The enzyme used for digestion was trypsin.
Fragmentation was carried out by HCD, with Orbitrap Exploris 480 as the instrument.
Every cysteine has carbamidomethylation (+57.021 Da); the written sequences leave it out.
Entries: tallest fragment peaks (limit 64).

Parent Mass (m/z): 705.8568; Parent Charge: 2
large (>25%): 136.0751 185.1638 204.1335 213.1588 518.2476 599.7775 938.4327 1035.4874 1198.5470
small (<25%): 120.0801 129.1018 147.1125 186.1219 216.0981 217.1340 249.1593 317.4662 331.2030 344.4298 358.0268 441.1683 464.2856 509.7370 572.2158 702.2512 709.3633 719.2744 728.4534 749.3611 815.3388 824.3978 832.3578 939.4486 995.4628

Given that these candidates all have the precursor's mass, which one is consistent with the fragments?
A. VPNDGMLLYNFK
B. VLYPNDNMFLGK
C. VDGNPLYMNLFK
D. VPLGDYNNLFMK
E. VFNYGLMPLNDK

Answer B: VLYPNDNMFLGK.

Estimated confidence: firm
Marked peaks: F immonium 120.0801, y1-H2O 129.1018, Y immonium 136.0751, y1 147.1125, a2 185.1638, y2-H2O 186.1219, y2 204.1335, b2 213.1588, PNDN internal 441.1683, y4 464.2856, y9-NH3²⁺ 509.7370, y9²⁺ 518.2476, y10²⁺ 599.7775, y6 709.3633, PNDNMF internal 719.2744, y7 824.3978, y8 938.4327, y9 1035.4874, y10 1198.5470